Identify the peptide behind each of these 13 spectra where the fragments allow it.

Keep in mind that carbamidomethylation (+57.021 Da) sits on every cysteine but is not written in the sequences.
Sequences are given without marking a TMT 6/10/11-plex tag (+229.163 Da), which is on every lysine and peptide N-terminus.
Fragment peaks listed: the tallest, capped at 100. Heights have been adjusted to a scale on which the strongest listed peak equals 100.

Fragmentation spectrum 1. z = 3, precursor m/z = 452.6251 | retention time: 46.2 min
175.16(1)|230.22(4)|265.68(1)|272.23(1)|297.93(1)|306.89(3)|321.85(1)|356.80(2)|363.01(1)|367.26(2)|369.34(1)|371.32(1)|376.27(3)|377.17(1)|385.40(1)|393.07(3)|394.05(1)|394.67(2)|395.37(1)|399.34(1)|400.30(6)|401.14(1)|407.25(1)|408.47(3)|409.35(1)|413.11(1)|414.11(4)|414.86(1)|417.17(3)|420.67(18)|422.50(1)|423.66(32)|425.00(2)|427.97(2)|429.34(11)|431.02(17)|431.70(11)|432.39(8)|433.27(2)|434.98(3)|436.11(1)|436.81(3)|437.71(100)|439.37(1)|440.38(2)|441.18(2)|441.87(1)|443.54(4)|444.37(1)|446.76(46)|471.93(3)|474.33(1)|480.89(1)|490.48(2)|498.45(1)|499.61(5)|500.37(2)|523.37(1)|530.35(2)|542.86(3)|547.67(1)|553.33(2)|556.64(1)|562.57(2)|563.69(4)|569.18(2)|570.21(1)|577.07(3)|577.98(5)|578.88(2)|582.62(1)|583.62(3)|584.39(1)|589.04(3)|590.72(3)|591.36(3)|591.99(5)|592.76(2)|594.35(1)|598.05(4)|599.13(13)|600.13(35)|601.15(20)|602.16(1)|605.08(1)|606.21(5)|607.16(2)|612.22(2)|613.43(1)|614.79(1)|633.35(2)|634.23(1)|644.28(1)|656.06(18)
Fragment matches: none made
Proposed sequence: no confident match

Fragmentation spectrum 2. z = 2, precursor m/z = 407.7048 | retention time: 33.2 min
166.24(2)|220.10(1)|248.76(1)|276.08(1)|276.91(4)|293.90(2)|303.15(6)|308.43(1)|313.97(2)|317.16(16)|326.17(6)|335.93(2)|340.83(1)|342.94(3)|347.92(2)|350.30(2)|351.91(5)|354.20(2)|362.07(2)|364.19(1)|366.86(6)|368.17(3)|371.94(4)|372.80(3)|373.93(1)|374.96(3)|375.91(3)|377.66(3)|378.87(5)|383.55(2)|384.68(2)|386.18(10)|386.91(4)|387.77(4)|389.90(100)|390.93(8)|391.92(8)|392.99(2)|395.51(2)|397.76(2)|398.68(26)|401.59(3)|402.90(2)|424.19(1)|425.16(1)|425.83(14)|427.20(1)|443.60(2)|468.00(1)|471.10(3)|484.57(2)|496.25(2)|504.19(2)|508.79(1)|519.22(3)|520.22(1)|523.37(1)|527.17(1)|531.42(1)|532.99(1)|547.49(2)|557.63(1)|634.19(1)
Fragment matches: none made
Proposed sequence: not identified

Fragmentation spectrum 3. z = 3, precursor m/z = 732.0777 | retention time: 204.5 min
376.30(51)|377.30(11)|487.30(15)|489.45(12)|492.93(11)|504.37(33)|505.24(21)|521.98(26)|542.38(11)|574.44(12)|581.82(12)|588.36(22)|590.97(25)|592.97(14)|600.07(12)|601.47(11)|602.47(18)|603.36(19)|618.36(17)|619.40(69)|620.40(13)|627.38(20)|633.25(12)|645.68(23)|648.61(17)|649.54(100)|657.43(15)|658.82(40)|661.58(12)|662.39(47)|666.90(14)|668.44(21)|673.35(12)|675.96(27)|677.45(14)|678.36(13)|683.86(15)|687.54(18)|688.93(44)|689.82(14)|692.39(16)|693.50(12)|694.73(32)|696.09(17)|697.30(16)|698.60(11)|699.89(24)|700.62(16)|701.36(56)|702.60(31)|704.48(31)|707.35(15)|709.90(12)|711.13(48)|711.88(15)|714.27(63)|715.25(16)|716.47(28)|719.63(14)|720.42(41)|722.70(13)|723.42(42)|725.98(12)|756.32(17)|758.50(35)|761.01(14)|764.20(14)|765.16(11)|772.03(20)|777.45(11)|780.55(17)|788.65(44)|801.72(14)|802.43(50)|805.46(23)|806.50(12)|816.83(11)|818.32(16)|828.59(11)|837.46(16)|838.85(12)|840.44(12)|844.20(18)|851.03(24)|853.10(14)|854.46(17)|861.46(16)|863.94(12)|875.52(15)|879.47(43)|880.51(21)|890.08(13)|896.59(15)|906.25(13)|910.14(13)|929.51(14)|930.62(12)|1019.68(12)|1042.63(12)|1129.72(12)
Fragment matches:
y1+	376.30
y1+ isotope	377.30
y2-NH3+	487.30
y2+	504.37
b8++	521.98
b4+	588.36
y3+	619.40
y3+ isotope	620.40
b11-H2O++	649.54
b11++	658.82
b5+	701.36
b6-H2O+	780.55
b13++	788.65
y5-H2O+	861.46
y5+	879.47
y5+ isotope	880.51
b15++	910.14
b7+	929.51
b8+	1042.63
b9+	1129.72
Proposed sequence: GTTVLPMLSSVM[Oxidation]LDQK - high, 99%
Modifications: oxidation on M12
Bonds covered: 9 of 15
Order not fixed by the main ion series: G1-V4, P6-M7, S10-V11, M12-L13

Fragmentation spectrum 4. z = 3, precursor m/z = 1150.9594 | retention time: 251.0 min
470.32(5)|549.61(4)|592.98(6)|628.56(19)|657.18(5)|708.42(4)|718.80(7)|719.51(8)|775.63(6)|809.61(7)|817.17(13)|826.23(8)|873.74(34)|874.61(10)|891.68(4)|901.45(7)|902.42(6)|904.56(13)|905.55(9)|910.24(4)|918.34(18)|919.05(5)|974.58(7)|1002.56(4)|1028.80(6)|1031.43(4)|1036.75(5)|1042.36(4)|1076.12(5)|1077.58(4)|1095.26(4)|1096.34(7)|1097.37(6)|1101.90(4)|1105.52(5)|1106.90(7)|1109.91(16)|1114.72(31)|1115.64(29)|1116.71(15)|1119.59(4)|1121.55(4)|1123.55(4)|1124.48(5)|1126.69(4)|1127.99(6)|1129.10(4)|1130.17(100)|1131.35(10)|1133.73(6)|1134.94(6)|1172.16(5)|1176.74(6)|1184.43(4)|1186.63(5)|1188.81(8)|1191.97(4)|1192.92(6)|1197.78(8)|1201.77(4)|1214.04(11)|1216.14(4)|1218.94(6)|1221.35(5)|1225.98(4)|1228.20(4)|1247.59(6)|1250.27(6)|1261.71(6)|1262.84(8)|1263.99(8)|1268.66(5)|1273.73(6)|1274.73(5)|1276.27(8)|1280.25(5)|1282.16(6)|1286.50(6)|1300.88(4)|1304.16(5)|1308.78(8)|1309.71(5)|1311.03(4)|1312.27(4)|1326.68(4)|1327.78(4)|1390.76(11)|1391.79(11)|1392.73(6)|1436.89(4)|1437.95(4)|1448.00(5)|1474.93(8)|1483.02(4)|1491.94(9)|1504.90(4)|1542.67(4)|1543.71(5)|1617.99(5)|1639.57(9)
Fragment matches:
y4+	470.32
y6+	708.42
y22+++ or b14-H2O++	817.17
b15-H2O++	873.74
b7+	901.45
y8+	904.56
y8+ isotope	905.55
b16++	918.34
b8+	1002.56
y10+	1114.72
y11+	1261.71
b11+	1273.73
b11+ isotope	1274.73
y12+	1390.76
y12+ isotope	1391.79
b12+	1436.89
b12+ isotope	1437.95
y27++	1504.90
Proposed sequence: GGVDDEVTLSAYITIALLEM[Oxidation]PLPVTHPVVR - fairly high, 90%
Modifications: oxidation on M20
Bonds covered: 12 of 29
Order not fixed by the main ion series: G1-V3, D4-V7, L9-A11, I13-A16, P21-L22, P23-V24, T25-H26, P27-R30

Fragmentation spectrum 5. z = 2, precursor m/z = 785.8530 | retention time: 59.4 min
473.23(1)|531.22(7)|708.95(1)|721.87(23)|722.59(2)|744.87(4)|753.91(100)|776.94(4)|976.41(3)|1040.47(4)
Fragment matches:
y4+	473.23
b3+	531.22
p-H2O++	776.94
y9+	1040.47
Proposed sequence: EGDSM[Oxidation]M[Oxidation]GEQVAR - low, 60%

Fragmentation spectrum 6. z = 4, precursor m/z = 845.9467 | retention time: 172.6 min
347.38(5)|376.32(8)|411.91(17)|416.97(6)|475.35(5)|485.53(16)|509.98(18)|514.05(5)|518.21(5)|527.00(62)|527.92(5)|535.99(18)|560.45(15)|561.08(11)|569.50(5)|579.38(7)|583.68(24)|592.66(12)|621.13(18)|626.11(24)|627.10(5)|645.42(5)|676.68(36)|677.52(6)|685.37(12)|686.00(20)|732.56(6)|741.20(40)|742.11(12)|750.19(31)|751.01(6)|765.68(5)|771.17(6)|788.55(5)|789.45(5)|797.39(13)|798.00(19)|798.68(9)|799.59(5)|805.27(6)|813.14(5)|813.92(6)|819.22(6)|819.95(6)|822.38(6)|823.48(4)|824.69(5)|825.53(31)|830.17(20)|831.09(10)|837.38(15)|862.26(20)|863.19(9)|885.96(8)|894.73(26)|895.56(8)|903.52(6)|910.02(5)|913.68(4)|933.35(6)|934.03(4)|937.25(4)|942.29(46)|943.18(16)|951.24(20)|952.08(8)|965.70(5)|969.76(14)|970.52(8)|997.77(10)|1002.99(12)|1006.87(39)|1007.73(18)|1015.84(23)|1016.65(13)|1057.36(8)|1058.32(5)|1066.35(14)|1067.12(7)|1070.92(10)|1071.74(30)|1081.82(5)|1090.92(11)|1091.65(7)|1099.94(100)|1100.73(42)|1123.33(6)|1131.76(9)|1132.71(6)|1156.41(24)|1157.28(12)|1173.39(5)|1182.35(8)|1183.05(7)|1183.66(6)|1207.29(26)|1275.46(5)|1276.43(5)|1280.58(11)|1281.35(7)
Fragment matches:
y1+	376.32
b5++	411.91
y2+	475.35
b6++	485.53
y5++	509.98
b7++	535.99
y6++	560.45
b3+	579.38
b8++	592.66
b9++	621.13
y7++	626.11
y8++	676.68
b10++	685.37
y9++ or b11-H2O++	741.20
b11++	750.19
b5+	822.38
b12++	830.17
y11++	862.26
b13++	894.73
y12++	942.29
b14++	951.24
b21+++ or b6+	969.76
y13++	1006.87
b15++	1015.84
b16++	1066.35
y15++	1099.94
b17++	1131.76
y16++	1156.41
b18++	1182.35
b8+	1183.66
y18++	1280.58
Proposed sequence: VIHNEFTLGEECELETMTGEKVK - high, 99%
Modifications: only the fixed ones
Bonds covered: 17 of 22
Order not fixed by the main ion series: V1-H3, N4-E5, G19-K21

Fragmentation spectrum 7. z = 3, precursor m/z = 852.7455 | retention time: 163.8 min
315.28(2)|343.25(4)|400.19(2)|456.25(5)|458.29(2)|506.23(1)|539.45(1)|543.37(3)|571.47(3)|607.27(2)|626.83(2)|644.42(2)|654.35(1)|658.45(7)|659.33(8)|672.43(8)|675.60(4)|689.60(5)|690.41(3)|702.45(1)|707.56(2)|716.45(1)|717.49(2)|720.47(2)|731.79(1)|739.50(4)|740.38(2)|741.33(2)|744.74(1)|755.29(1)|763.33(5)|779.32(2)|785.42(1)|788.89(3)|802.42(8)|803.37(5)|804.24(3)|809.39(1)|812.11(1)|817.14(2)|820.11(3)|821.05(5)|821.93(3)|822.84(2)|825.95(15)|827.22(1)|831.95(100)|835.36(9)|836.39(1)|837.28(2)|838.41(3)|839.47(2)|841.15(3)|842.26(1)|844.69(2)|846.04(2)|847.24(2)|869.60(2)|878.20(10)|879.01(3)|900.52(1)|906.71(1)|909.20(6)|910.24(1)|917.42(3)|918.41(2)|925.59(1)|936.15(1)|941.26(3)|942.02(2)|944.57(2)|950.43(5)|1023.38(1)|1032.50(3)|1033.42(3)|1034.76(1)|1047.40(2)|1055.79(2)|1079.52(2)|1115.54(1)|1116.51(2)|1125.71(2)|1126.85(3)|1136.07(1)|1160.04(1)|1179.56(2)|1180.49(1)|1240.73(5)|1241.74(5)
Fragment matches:
y4-H2O+	543.37
y5+	658.45
b11++	689.60
b5+	739.50
b5+ isotope	740.38
y7+	802.42
y7+ isotope	803.37
b14++	878.20
y8+	917.42
y8+ isotope	918.41
y9+	1032.50
b10+	1240.73
b10+ isotope	1241.74
Proposed sequence: GLPLEVSAEDHM[Oxidation]DDGSPICLR - high, 99%
Modifications: oxidation on M12
Bonds covered: 7 of 20
Order not fixed by the main ion series: G1-E5, V6-D10, G15-S16, P17-R21

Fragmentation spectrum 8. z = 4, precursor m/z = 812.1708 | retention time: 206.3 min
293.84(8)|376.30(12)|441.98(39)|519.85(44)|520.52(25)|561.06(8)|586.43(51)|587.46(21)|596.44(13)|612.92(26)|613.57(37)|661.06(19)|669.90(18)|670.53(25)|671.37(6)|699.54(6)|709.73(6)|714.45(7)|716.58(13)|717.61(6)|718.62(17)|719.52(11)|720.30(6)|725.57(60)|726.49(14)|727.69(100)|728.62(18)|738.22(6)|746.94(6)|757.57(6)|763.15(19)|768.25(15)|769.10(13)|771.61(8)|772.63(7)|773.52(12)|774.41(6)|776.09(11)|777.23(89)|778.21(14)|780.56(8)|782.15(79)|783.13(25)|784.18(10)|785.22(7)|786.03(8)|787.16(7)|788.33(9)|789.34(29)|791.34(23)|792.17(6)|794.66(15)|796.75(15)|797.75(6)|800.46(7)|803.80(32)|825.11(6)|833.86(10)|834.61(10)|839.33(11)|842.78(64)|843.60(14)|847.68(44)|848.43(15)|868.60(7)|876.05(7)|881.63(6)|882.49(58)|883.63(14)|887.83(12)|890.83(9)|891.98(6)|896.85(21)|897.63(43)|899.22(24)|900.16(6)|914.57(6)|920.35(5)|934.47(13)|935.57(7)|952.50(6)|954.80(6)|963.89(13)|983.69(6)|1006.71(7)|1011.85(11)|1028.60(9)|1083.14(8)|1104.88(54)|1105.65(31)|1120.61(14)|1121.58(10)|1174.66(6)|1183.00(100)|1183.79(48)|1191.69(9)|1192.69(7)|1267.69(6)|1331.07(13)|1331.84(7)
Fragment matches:
y1+	376.30
y6++	441.98
y7++	519.85
y3+	586.43
y3+ isotope	587.46
y8++	612.92
y9++	669.90
y4+	714.45
b11++	725.57
y10++	727.69
y11++	777.23
b12++	782.15
b5-NH3+	788.33
y12++	842.78
b13++	847.68
y6+	882.49
y6+ isotope	883.63
b14++	896.85
y13++	899.22
b6+	934.47
b6+ isotope	935.57
y14++	963.89
b16++	1011.85
b17++	1104.88
b8+	1120.61
b8+ isotope	1121.58
b18++	1183.00
b9+	1191.69
b9+ isotope	1192.69
b21++	1331.07
Proposed sequence: LNFNSEGEAEELMVDNWRPAQPLK - high, 99%
Modifications: only the fixed ones
Bonds covered: 15 of 23
Order not fixed by the main ion series: L1-E6, G7-E8, P19-A20, P22-L23

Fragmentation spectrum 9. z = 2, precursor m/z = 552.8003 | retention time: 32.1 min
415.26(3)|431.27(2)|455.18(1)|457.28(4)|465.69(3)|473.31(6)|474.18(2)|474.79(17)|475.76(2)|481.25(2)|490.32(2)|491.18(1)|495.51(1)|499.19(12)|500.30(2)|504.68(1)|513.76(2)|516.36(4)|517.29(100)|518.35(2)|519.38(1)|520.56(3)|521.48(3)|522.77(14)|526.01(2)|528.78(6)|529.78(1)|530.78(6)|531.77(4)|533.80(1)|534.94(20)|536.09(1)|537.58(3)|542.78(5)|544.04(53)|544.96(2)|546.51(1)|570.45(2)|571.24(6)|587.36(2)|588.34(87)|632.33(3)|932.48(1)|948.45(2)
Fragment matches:
b2+	473.31
b2+ isotope	474.18
y5-H2O+	499.19
y5+	517.29
y5+ isotope	518.35
p-H2O++	544.04
b3-H2O+	570.45
b3-NH3+	571.24
b3+	588.34
y6+	632.33
Proposed sequence: SRDPTGSR - low, 50%

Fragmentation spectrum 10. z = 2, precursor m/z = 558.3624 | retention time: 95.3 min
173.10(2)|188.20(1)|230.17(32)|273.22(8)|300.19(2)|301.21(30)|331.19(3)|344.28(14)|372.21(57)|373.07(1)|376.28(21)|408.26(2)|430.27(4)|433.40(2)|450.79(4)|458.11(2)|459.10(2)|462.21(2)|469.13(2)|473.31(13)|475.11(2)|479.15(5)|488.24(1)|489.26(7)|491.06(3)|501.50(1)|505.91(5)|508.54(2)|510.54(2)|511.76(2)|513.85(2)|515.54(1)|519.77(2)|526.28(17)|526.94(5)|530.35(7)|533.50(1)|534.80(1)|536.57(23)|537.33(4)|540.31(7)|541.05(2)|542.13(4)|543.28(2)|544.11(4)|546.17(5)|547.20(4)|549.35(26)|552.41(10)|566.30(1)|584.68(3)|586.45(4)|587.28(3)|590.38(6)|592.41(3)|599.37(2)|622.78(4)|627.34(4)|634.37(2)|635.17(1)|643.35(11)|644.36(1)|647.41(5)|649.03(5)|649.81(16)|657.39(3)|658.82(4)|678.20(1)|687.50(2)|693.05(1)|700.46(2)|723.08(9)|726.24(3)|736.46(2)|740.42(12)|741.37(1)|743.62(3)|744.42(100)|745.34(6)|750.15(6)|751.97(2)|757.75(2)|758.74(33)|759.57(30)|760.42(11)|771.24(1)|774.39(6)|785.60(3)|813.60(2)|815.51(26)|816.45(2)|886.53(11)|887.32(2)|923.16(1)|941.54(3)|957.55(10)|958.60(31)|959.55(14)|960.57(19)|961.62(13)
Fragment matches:
a1+	273.22
b1+	301.21
a2+ or y4++	344.28
b2+	372.21
b2+ isotope	373.07
y1+	376.28
y6++	408.26
b4+	526.28
p-H2O++	549.35
y3+	590.38
b6+	740.42
b6+ isotope	741.37
y5+	744.42
y5+ isotope	745.34
y6+	815.51
y6+ isotope	816.45
Proposed sequence: AAGPLTK - low, 50%

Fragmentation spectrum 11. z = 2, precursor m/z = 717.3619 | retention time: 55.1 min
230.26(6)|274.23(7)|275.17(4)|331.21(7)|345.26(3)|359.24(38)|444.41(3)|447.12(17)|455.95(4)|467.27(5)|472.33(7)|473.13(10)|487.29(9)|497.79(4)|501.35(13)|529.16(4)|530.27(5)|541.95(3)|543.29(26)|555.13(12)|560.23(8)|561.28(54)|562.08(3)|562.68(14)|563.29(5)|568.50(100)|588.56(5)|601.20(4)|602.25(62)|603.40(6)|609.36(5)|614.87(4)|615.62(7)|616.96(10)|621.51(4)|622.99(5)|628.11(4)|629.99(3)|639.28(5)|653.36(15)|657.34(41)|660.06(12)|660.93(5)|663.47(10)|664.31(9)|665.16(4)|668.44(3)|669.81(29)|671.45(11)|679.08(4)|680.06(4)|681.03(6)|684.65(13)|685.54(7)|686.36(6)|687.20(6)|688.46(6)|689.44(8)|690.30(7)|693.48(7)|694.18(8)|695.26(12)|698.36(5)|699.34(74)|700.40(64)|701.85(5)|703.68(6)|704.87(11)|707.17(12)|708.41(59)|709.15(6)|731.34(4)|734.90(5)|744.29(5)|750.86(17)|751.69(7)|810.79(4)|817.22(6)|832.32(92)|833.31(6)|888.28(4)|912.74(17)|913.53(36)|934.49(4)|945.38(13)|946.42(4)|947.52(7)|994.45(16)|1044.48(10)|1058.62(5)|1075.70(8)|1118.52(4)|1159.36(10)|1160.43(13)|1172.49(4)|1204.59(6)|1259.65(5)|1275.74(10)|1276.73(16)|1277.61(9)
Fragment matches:
a1+	331.21
b1+	359.24
b2+	487.29
b3+	602.25
b3+ isotope	603.40
p-H2O++	708.41
y7+	731.34
b5+	817.22
y8+	832.32
y8+ isotope	833.31
b6+	888.28
b7+	945.38
b7+ isotope	946.42
y9+	947.52
b8+	1044.48
b9+	1172.49
b10+	1259.65
Proposed sequence: EQDTNAGVQSR - high, 98%
Modifications: only the fixed ones
Bonds covered: 10 of 10
Order not fixed by the main ion series: none

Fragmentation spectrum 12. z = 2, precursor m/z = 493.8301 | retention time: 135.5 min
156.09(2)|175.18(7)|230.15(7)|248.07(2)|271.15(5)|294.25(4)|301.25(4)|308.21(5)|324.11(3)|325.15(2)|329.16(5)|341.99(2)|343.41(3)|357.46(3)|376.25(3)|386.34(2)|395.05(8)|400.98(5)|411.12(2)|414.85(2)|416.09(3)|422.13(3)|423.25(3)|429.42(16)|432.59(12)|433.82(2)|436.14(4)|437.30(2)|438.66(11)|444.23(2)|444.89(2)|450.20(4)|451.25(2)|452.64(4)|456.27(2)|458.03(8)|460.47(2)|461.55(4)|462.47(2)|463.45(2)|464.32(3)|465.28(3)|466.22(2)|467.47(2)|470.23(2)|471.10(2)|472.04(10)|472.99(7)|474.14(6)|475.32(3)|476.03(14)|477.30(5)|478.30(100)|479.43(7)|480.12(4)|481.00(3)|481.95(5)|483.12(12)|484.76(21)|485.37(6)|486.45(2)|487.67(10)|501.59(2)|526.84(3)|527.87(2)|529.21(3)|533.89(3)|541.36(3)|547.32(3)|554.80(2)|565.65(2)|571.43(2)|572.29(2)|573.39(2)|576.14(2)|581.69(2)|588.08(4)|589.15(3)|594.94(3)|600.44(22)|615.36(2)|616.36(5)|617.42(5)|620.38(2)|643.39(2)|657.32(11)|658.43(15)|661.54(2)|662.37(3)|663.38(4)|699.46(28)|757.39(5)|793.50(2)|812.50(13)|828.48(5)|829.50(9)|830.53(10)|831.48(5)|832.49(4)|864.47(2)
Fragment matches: none made
Proposed sequence: none found

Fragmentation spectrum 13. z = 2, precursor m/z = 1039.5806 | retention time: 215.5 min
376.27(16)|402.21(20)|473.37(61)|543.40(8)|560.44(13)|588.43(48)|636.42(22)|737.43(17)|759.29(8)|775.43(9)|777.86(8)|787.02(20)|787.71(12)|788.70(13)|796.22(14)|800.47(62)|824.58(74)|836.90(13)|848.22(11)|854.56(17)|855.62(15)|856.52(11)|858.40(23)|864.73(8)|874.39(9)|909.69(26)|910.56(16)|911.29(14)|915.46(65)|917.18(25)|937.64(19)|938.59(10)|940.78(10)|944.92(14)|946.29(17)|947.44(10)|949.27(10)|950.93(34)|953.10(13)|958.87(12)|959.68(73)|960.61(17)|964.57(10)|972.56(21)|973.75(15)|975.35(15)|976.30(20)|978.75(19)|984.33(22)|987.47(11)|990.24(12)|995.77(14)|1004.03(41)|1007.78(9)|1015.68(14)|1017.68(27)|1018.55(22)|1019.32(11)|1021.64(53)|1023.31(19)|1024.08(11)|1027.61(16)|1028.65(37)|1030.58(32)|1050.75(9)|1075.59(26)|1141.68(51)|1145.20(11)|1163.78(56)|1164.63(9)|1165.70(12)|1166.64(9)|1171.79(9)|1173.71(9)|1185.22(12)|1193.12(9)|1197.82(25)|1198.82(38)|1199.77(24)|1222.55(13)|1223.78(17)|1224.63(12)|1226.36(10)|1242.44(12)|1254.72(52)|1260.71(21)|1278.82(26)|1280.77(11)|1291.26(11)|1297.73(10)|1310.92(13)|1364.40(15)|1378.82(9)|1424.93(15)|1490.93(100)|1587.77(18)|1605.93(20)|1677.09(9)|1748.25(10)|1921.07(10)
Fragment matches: none made
Proposed sequence: unassigned

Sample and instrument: The biological source of the sample is Rattus norvegicus. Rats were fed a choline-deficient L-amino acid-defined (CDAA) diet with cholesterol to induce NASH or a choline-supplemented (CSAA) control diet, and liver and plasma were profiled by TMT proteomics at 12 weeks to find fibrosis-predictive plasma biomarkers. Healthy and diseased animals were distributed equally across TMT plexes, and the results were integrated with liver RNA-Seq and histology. Recorded for this sample: strain: Han Wistar (RjHan:WI); time: 12 weeks on diet; diet: CDAA and CSAA animals mixed in one TMT plex. The enzyme used for digestion was trypsin. The instrument in this experiment was Orbitrap Fusion Lumos; ions were fragmented by CID. Fragments were measured at unit resolution, so match them within 0.5 m/z.